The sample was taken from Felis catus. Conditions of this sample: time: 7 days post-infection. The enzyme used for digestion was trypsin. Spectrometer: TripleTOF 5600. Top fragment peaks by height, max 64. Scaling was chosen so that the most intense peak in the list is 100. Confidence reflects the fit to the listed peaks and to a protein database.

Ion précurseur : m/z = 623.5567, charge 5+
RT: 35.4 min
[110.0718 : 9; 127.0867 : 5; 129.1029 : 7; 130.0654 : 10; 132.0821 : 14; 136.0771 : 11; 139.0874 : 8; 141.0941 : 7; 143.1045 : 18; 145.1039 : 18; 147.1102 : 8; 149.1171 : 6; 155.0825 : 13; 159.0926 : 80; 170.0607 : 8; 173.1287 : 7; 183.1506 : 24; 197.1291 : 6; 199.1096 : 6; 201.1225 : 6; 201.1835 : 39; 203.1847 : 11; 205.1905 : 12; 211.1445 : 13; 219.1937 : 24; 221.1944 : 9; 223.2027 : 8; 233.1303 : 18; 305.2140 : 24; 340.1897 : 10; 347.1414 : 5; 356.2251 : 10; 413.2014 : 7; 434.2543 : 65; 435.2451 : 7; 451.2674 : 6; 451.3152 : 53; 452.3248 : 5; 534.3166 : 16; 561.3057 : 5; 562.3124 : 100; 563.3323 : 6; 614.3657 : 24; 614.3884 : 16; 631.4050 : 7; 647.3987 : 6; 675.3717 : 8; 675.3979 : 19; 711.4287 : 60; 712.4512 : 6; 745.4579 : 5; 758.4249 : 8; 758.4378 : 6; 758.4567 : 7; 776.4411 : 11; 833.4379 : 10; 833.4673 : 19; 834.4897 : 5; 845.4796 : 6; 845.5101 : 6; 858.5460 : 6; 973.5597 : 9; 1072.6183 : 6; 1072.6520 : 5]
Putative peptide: (itraq8)-EQITGPLESPIK(itraq8)DSLWPYK(itraq8)
Posterior probability: 90%
Elemental formula: C123[13C]21H229N32[15N]3O40
Calculated monoisotopic mass: 3112.7577 Da
Share of listed intensity explained: 57%
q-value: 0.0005
Fragment annotation:
- internal-GP-CO, 127.0867
- immonium Y, 136.0771
- internal-GP, 155.0825
- immonium W, 159.0926
- internal-SL-CO, 173.1287
- internal-PL-CO, 183.1506
- internal-SL, 201.1225
- internal-PL, 211.1445
- tag ion, 305.2140
- y3 2+, 356.2251
- b1, 434.2543
- y1, 451.3152
- a2, 534.3166
- b2, 562.3124
- y2, 614.3884
- a3, 647.3987
- b3, 675.3979
- y3, 711.4287
- b4-H2O, 758.4378
- b4, 776.4411
- b5, 833.4673